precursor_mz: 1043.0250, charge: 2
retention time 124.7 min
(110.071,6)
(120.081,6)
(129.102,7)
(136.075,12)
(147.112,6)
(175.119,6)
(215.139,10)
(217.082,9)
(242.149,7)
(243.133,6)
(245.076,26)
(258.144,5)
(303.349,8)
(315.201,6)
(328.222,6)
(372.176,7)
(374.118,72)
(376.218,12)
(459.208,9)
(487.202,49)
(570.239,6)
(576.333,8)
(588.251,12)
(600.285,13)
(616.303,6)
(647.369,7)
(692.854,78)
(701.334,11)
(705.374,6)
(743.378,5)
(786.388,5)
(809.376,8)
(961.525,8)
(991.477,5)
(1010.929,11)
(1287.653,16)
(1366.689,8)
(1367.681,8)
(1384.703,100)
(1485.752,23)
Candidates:
- DEEIITPPNDNSLASITQK [99%]
PTMs: none
Mass error: +3.9 ppm
Explained intensity: 83%
Backbone bonds with an ion: 11 of 18
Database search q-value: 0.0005
Measured neutral mass: 2084.035 Da
Residues the ladder does not order: D1-E2, P8-D10, N11-L13, S15-I16, T17-Q18
Fragment annotation: 1384.703: y13, 692.854: y13^2, 374.118: b3, 487.202: b4, 245.076: b2, 1485.752: y14, 1287.653: y12, 600.285: b5, 376.218: y3, 701.334: b6, 215.139: int(IT), 217.082: a2, 459.208: a4, 576.333: y5, 1366.689: y13-H2O, 1367.681: y13-NH3, 961.525: y9, 129.102: y1-H2O, 647.369: y6, 372.176: int(EEI), 147.112: y1, 243.133: int(EI), 328.222: int(IIT), 991.477: b9-H2O, 743.378: y14^2, 258.144: y2-NH3

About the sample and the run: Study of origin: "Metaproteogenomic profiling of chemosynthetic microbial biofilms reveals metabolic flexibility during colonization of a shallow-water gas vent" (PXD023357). Recorded for this sample: organism: microbial mat metagenome (Epsilon- and Gammaproteobacteria); material: filamentous microbial biofilm; setting: shallow-water marine gas vent, about 3 m depth; extract: total protein, Laemmli buffer and urea, in-gel trypsin digest; method: label-free nanoLC-MS/MS, C18, Q Exactive HF, data-dependent acquisition. Digest: trypsin.